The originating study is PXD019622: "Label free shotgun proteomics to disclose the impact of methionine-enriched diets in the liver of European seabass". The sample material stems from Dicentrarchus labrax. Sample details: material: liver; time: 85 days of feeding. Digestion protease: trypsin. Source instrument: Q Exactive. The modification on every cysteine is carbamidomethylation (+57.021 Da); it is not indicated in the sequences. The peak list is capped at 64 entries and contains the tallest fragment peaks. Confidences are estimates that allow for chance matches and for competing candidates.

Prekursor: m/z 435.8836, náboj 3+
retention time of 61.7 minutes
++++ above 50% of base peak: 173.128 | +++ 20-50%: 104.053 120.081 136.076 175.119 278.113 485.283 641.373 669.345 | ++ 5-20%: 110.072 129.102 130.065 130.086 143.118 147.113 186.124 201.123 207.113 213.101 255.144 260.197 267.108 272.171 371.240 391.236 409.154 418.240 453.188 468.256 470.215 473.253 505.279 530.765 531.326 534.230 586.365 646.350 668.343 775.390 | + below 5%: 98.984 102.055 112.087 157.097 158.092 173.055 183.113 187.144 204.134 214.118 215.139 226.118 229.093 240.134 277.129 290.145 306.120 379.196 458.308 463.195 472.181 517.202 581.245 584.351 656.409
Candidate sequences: {"SFNNAMGVNVPR": "secure, 99%"}
Modifications: none | Error: -0.4 ppm | Backbone bonds with an ion: 8 of 11 | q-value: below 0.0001 | Protein match: UTP--glucose-1-phosphate uridylyltransferase (LOC127355046, A0A8C4E224) | Position in protein: 379-390 | Order not fixed by the main ion series: S1-N4
Explained peaks: y1 +R = 175.119, y2 +P = 272.171, y3 +V = 371.240, y3^2 = 186.124, y4 +N = 485.283, y5 +V = 584.351, y6 +G = 641.373, b4 = 463.195, b5 +A = 534.230, y1-NH3 = 158.092, y2-NH3 = 255.144, y4-NH3 = 468.256, b5-NH3 = 517.202, a2 = 207.113, M immonium = 104.053, R-NH3 immonium = 112.087, F immonium = 120.081